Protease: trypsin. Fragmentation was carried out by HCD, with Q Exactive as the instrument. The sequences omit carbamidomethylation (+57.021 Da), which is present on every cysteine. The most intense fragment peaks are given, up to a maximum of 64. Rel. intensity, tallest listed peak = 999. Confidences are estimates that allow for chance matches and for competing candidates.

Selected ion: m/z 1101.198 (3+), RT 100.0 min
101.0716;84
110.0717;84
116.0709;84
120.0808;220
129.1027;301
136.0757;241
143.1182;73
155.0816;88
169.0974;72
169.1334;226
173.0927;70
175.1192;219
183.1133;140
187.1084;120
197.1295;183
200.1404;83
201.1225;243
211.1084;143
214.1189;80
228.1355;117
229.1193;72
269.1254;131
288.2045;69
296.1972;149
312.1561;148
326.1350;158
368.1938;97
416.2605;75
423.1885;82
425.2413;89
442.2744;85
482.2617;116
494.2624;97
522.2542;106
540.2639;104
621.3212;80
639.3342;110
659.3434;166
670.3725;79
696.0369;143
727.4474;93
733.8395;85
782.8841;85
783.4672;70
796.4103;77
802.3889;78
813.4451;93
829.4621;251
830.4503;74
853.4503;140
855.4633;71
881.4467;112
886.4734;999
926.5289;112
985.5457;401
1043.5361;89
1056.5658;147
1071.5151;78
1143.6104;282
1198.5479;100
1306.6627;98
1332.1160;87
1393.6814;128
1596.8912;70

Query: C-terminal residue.
Arginine (R)

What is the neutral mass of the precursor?
Evaluating 3 × (m/z − 1.00728) gives 3300.572 Da.

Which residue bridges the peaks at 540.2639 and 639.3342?
They sit 99.0703 apart, and that matches valine (V) (residue mass 99.0684).

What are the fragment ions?
175.1192: y1+; 288.2045: y2+; 416.2605: y3+; 659.3434: y5+; 829.4621: y7+; 886.4734: y8+; 985.5457: y9+; 1056.5658: y10+; 1143.6104: y11+; 1306.6627: y12+; 1393.6814: y13+; 1071.5151: y20++; 1332.1160: y24++; 229.1193: b2+; 540.2639: b5+; 639.3342: b6+; 802.3889: b7+; 211.1084: b2-H2O+; 326.1350: b3-H2O+; 423.1885: b4-H2O+; 522.2542: b5-H2O+; 621.3212: b6-H2O+; 201.1225: a2+; 155.0816: internal-PG; 169.0974: internal-VS-H2O; 169.1334: internal-PV-CO; 187.1084: internal-VS; 197.1295: internal-PV; 200.1404: internal-LN-CO; 214.1189: internal-NV; 228.1355: internal-LN; 269.1254: internal-PGN; 296.1972: internal-PVV; 312.1561: internal-VDP; 368.1938: internal-PGNV; 101.0716: immonium Q; 110.0717: immonium H; 136.0757: immonium Y

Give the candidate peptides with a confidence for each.
1. EVDPVVYNMLHEDPGNVSYSAVGGLNEQIR (prob. 99%)